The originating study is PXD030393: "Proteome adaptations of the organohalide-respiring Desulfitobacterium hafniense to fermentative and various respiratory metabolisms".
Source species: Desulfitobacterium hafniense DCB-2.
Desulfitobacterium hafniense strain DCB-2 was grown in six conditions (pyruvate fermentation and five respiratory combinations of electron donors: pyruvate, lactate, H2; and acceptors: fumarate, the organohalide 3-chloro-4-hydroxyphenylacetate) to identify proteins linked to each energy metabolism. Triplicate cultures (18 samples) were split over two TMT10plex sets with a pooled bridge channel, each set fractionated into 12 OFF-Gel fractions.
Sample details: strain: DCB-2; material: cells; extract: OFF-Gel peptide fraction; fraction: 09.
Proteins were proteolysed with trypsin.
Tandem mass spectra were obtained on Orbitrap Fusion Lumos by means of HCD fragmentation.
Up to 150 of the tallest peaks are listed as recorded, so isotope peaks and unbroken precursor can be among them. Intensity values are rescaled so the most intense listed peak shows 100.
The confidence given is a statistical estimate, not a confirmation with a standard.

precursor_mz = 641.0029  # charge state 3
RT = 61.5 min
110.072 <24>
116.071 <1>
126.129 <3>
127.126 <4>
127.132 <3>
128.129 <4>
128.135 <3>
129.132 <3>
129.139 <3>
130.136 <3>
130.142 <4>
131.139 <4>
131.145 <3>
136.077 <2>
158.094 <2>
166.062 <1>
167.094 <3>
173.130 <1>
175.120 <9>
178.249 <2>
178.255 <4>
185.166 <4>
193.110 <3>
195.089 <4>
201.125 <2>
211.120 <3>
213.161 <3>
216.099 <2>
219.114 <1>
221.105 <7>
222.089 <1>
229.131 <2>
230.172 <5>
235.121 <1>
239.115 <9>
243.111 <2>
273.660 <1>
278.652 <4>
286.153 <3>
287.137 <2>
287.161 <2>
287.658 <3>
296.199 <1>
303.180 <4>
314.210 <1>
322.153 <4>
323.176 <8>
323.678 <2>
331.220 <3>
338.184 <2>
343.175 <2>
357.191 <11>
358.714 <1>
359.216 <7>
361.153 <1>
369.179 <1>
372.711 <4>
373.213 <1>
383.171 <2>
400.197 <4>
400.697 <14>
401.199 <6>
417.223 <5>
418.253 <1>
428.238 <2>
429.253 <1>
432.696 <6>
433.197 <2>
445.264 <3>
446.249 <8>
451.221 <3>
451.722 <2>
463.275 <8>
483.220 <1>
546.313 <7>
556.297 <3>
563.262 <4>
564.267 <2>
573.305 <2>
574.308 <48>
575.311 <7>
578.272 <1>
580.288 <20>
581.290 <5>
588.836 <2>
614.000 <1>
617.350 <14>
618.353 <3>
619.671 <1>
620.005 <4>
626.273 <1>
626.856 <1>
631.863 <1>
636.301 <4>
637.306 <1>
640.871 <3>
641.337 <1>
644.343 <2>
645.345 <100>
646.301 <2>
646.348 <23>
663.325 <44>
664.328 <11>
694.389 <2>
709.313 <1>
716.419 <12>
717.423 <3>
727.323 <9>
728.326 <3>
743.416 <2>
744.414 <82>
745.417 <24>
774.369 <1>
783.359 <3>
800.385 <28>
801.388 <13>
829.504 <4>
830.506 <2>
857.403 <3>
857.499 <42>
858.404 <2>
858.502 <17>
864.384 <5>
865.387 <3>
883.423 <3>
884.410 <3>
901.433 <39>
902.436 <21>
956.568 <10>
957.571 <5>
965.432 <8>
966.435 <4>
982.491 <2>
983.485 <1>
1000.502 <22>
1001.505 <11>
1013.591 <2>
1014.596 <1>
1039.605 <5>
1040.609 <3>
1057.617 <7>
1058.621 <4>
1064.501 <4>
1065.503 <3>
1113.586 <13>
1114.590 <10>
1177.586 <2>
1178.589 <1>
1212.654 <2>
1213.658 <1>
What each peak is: [(175.120, "y1 +R"), (303.180, "y2 +Q"), (417.223, "y3 +N"), (580.288, "y4 +Y"), (727.323, "y5 +M[+15.9949]"), (864.384, "y6 +H"), (432.696, "y6++"), (965.432, "y7 +T"), (483.220, "y7++"), (1064.501, "y8 +V"), (1177.586, "y9 +L"), (359.216, "b1 +[+229.1629]-E"), (446.249, "b2 +S"), (574.308, "b3 +Q"), (645.345, "b4 +A"), (744.414, "b5 +V"), (857.499, "b6 +L"), (956.568, "b7 +V"), (1057.617, "b8 +T"), (158.094, "y1-NH3"), (286.153, "y2-NH3"), (400.197, "y3-NH3"), (563.262, "y4-NH3"), (663.325, "y5-CH4SO"), (800.385, "y6-CH4SO"), (400.697, "y6-CH4SO++"), (901.433, "y7-CH4SO"), (451.221, "y7-CH4SO++"), (1000.502, "y8-CH4SO"), (1113.586, "y9-CH4SO"), (1212.654, "y10-CH4SO"), (428.238, "b2-H2O"), (556.297, "b3-H2O"), (1039.605, "b8-H2O"), (588.836, "b9-H2O++"), (331.220, "a1"), (418.253, "a2"), (546.313, "a3"), (617.350, "a4"), (716.419, "a5"), (829.504, "a6"), (619.671, "precursor-CH4SO+++"), (173.130, "internal VT-CO"), (185.166, "internal VL-CO"), (201.125, "internal VT"), (211.120, "internal TH-CO"), (213.161, "internal VL"), (216.099, "internal SQ"), (221.105, "internal TH-H2O"), (239.115, "internal TH"), (243.111, "internal NQ"), (287.137, "internal SQA"), (296.199, "internal LVT-H2O"), (314.210, "internal LVT"), (338.184, "internal VTH"), (110.072, "imm. H"), (136.077, "imm. Y"), (230.172, "intact tag"), (126.129, "reporter ion"), (127.126, "reporter ion"), (127.132, "reporter ion"), (128.129, "reporter ion"), (128.135, "reporter ion"), (129.132, "reporter ion"), (129.139, "reporter ion"), (130.136, "reporter ion"), (130.142, "reporter ion"), (131.139, "reporter ion"), (131.145, "reporter ion"), (401.199, "y6-CH4SO++ iso1"), (433.197, "y6++ iso1"), (451.722, "y7-CH4SO++ iso1"), (564.267, "y4-NH3 iso1"), (575.311, "b3 iso1"), (581.290, "y4 iso1"), (618.353, "a4 iso1"), (646.348, "b4 iso1"), (664.328, "y5-CH4SO iso1"), (717.423, "a5 iso1"), (728.326, "y5 iso1"), (745.417, "b5 iso1"), (801.388, "y6-CH4SO iso1"), (830.506, "a6 iso1"), (858.502, "b6 iso1"), (865.387, "y6 iso1"), (902.436, "y7-CH4SO iso1"), (957.571, "b7 iso1"), (966.435, "y7 iso1"), (1001.505, "y8-CH4SO iso1"), (1040.609, "b8-H2O iso1"), (1058.621, "b8 iso1"), (1065.503, "y8 iso1"), (1114.590, "y9-CH4SO iso1"), (1178.589, "y9 iso1"), (1213.658, "y10-CH4SO iso1")]
Top candidate: [+229.1629]-ESQAVLVTHM[+15.9949]YNQR
Conf.: confident
Chemical formula: C79[13C]4H134N23[15N]O26S
Calculated monoisotopic mass: 1919.9726 Da
Error: +7.4 ppm
Bond coverage: 13 of 13
Protein: Flagellar hook-associated protein 1 (flgK, B8FTW0)
Measured neutral mass: 1919.987 Da
Order taken from the database: none